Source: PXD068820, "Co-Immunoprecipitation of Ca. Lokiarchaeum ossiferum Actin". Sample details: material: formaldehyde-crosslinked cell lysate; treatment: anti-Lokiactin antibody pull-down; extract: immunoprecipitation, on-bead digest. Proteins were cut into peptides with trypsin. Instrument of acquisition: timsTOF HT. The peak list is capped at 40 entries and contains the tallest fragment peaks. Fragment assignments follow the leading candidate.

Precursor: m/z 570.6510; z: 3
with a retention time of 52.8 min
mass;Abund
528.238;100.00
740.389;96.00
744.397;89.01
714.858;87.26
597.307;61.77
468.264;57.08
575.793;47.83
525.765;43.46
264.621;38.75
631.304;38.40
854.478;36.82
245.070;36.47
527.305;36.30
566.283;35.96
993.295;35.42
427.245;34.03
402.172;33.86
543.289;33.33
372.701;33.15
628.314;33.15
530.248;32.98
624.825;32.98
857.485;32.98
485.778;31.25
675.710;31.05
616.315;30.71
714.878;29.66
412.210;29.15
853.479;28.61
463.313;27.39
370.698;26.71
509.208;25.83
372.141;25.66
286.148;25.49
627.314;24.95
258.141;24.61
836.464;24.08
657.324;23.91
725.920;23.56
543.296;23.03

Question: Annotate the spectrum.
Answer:
  528.238 y4
  264.621 y4++
  627.314 y5
  740.389 y6
  370.698 y6++
  853.479 y7
  427.245 y7++
  725.920 y12++
  631.304 b5
  744.397 b6
  372.701 b6++
  857.485 b7
  485.778 b8++
  258.141 y2-H2O
  836.464 y7-NH3

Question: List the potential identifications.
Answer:
- MKIEELLIIVHDEK (confidence 99%)